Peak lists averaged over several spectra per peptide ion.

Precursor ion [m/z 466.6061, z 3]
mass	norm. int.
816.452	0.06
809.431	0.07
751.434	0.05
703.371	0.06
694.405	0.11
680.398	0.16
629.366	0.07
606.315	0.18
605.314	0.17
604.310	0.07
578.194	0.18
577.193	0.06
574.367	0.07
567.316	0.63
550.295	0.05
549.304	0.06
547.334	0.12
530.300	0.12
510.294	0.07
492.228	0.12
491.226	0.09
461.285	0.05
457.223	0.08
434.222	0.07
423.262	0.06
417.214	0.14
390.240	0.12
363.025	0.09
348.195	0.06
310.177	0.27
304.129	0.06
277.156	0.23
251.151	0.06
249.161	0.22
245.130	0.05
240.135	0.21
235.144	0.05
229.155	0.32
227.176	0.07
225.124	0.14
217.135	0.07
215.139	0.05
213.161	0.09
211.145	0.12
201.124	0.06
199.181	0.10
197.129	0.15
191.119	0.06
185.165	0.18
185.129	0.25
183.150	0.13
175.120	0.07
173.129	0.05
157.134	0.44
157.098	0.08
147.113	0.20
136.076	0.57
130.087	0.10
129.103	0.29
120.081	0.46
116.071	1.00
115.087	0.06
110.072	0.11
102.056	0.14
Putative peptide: YLLVASAIGSLYK - firm
Modified residues: none
Molecular formula: C67H108N14O18
Bonds covered: 9 of 12
Protein match: L-serine dehydratase 2 (sdaB, P30744)
Position in protein: 315-327
Residues whose order the peaks leave open: Y1-L2, V4-S6
Peak labels: 147.11 (y1); 310.18 (y2); 423.26 (y3); 510.29 (y4); 567.32 (y5); 680.40 (y6); 751.43 (y7); 277.16 (b2); 390.24 (b3); 129.10 (y1-H2O); 130.09 (y1-NH3); 549.30 (y5-H2O); 629.37 (b6-H2O); 249.16 (a2); 136.08 (immonium Y)

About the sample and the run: Taxonomy: Escherichia coli. Fragmentation used: HCD.